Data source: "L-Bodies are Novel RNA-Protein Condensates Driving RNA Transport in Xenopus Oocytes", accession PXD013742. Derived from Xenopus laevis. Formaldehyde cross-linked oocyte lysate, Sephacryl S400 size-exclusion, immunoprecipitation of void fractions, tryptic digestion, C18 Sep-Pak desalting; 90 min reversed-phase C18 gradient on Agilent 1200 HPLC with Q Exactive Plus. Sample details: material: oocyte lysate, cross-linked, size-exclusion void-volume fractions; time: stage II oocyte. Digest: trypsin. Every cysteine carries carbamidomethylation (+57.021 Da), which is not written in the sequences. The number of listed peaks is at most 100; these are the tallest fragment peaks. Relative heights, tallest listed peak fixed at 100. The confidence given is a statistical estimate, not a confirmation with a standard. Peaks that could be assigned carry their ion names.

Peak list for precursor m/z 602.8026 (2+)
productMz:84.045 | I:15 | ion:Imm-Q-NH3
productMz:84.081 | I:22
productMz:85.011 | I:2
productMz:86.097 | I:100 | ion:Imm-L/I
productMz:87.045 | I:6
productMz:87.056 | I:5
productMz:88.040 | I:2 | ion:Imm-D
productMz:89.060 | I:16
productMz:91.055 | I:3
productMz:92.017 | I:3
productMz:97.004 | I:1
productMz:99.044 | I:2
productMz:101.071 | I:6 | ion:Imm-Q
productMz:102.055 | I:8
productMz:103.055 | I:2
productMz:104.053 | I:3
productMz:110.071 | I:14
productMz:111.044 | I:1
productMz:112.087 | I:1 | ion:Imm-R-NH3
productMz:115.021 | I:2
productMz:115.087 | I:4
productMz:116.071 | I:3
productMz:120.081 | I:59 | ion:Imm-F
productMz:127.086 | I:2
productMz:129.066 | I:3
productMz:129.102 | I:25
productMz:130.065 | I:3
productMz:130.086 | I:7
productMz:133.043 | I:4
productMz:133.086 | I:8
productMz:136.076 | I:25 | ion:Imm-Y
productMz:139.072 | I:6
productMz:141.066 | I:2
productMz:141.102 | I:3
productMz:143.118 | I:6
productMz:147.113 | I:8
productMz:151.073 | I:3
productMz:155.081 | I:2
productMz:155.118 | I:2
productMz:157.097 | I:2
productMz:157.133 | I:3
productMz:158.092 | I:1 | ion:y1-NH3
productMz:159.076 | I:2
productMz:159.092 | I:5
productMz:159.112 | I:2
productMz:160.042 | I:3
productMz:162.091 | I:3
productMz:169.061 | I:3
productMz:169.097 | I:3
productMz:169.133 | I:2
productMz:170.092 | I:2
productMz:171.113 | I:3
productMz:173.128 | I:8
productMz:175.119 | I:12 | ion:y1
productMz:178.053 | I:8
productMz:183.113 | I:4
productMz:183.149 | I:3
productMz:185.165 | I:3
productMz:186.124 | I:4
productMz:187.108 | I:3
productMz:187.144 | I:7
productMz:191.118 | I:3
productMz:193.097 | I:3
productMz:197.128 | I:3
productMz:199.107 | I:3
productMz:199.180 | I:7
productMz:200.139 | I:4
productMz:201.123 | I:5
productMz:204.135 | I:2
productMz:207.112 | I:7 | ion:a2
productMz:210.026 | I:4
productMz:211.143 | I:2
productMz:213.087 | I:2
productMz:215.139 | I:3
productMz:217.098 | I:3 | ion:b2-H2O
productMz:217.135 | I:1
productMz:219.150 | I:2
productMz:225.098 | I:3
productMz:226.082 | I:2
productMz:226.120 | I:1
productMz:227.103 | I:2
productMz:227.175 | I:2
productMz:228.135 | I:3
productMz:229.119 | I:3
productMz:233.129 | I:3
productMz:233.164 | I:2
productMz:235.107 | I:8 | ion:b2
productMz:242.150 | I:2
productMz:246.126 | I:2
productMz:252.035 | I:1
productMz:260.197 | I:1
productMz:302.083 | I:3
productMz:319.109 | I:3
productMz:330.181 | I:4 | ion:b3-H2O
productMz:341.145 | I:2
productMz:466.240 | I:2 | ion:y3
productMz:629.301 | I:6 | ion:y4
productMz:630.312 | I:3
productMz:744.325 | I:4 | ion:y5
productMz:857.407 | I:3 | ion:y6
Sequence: FSIIDYYQR [99%]
Mods: none | Chemical formula: C57H81N13O16 | Bonds covered: 6 of 8 | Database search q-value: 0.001 | From protein: MGC80472 protein (rbm4b.S, Q6GPD7) | Location: 223-231 | Organism: Xenopus laevis | Measured neutral mass: 1203.591 Da